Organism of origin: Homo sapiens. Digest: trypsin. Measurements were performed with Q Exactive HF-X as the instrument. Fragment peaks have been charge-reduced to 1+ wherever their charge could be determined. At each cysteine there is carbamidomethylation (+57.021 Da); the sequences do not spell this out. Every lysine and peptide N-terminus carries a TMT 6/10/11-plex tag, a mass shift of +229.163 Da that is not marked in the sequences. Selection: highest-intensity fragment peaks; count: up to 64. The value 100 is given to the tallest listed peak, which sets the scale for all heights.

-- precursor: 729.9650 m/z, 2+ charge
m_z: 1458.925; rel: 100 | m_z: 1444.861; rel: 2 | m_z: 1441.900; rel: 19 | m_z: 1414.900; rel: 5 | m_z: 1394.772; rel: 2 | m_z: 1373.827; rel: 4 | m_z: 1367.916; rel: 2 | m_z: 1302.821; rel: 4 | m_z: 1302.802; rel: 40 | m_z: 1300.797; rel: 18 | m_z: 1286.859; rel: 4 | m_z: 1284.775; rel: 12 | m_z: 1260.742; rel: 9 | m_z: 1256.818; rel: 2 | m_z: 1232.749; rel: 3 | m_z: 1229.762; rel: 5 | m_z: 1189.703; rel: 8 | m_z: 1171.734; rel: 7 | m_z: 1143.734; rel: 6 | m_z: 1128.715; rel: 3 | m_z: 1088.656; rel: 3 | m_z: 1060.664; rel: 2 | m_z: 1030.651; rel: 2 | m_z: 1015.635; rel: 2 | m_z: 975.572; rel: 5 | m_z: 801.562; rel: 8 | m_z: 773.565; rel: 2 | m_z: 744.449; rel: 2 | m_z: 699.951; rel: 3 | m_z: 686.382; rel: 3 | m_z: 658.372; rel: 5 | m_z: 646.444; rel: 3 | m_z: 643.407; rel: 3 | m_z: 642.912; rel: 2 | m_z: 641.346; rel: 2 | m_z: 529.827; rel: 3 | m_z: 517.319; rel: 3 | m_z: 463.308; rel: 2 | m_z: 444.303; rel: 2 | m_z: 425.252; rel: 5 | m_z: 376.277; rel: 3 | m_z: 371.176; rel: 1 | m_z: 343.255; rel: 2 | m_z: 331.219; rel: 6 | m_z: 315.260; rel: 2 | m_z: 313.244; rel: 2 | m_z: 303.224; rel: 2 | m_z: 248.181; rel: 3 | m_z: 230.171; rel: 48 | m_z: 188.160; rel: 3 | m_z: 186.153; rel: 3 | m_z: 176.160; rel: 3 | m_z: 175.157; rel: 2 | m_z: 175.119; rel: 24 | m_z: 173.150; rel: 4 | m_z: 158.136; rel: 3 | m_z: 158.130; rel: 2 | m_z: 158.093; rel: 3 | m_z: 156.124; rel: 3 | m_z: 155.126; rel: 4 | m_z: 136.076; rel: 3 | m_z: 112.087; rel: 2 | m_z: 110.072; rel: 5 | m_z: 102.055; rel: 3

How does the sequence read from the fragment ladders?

In neutral form, the 2+ precursor at m/z 729.9650 has a mass of 1457.915 Da.

y series from the C-terminal end, starting value H2O + H+ (19.018):
y1 175.119: +156.101 = R
y? 658.372: +483.253 = a gap (residues unknown)
y? 1015.635: +357.263 = K(+229.16)
y? 1128.715: +113.080 = L/I
Interval from the last y ion to the full peptide (MH+): 330.21 = T with the terminal +229.16

Series: b; read from: N-terminus; start: a proton (1.007):
b1 331.219: +330.212 = T with the terminal +229.16
b2 444.303: +113.084 = L/I
b3 801.562: +357.259 = K(+229.16)
b? 1171.734: +370.172 = a gap (residues unknown)
Last b -> MH+ - H2O (whole peptide): 269.18 = a gap that could be L/I + R

Between the cleavages of b 1171.734 and y 175.119, by the precursor mass: 113.08 = L/I

From these steps alone: TLK(370.172 Da)LR. Leu and Ile weigh the same, so both are written L.

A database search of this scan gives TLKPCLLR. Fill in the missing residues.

PC[Carbamidomethyl]L weighs 370.167, for the gap of 370.172.
Total: 1457.916 Da calculated, 1457.915 Da from the precursor.

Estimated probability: 99%
Labelled peaks:
mz,ion
175.119,y1
658.372,y5
1015.635,y6
1128.715,y7
331.219,b1
444.303,b2
801.562,b3
529.827,b5^2
1171.734,b6
642.912,b7^2
158.093,y1-17
641.346,y5-17
303.224,a1
773.565,a3
1143.734,a6
1458.925,precursor
112.087,immonium R-17
230.171,tag ion